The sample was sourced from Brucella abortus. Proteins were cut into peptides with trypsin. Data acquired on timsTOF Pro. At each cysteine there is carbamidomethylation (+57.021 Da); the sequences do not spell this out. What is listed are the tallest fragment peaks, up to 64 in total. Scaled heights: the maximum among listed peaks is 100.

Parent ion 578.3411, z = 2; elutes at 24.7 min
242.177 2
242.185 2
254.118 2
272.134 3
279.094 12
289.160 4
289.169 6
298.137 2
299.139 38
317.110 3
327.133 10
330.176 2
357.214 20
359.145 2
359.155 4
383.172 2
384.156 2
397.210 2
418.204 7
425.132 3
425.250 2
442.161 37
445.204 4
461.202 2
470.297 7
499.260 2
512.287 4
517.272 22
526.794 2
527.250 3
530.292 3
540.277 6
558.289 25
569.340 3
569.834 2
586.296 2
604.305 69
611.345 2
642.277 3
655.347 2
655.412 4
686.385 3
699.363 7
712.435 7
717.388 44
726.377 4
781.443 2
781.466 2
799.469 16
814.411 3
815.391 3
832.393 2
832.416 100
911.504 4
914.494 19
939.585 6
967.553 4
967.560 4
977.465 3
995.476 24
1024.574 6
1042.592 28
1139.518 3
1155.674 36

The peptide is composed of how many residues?
Residue count: 12.

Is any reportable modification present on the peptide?
The answer is no.

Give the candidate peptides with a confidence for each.
LKDSGGKLPAGL, 99%

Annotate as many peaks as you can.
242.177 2 ?
242.185 2 b2
254.118 2 ?
272.134 3 ?
279.094 12 ?
289.160 4 ?
289.169 6 ?
298.137 2 ?
299.139 38 ?
317.110 3 internal-DSGG
327.133 10 ?
330.176 2 internal-SGGK
357.214 20 b3
359.145 2 ?
359.155 4 ?
383.172 2 ?
384.156 2 ?
397.210 2 ?
418.204 7 ?
425.132 3 ?
425.250 2 ?
442.161 37 ?
445.204 4 ?
461.202 2 ?
470.297 7 y5
499.260 2 ?
512.287 4 ?
517.272 22 ?
526.794 2 ?
527.250 3 ?
530.292 3 a6
540.277 6 b6-H2O
558.289 25 b6
569.340 3 parent-H2O^2+
569.834 2 parent-NH3^2+
586.296 2 ?
604.305 69 ?
611.345 2 ?
642.277 3 ?
655.347 2 ?
655.412 4 y7
686.385 3 b7
699.363 7 ?
712.435 7 y8
717.388 44 ?
726.377 4 ?
781.443 2 ?
781.466 2 b8-H2O
799.469 16 b8
814.411 3 ?
815.391 3 ?
832.393 2 ?
832.416 100 ?
911.504 4 ?
914.494 19 y10
939.585 6 ?
967.553 4 ?
967.560 4 b10
977.465 3 ?
995.476 24 ?
1024.574 6 b11
1042.592 28 y11
1139.518 3 ?
1155.674 36 parent